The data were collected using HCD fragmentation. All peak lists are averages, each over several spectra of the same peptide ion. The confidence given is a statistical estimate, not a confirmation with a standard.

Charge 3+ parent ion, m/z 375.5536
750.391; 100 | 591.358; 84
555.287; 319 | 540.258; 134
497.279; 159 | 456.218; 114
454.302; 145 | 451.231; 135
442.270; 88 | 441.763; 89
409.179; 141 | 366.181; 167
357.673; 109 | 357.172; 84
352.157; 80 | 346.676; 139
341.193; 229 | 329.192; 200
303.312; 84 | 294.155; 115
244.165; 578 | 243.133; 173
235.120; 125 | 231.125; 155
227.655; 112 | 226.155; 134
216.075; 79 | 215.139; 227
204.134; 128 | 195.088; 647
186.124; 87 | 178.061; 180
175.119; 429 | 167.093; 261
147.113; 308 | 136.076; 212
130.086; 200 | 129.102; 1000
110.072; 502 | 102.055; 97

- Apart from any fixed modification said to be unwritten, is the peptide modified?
  None.

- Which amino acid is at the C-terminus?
  Lysine, symbol K.

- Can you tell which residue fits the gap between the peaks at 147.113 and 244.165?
  The spacing of 97.052 matches proline (P), whose residue mass is 97.053.

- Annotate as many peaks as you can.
  102.055 is E immonium, 110.072 is H immonium, 129.102 is y1-H2O, 130.086 is y1-NH3, 136.076 is Y immonium, 147.113 is y1, 215.139 is a2, 226.155 is y2-H2O, 227.655 is y4++, 243.133 is b2, 244.165 is y2, 441.763 is y7++, 442.270 is y7++ M+1, 454.302 is y4, 497.279 is y8-H2O++, 591.358 is y5, 750.391 is b6-H2O

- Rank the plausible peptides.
  * IEYKHPLPK 0.99

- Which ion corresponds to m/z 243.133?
  m/z 243.133 is labelled b2, which refers to the first 2 residues (IE), charge 1+.

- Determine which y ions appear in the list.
  y1, y2, y4, y5 and y7.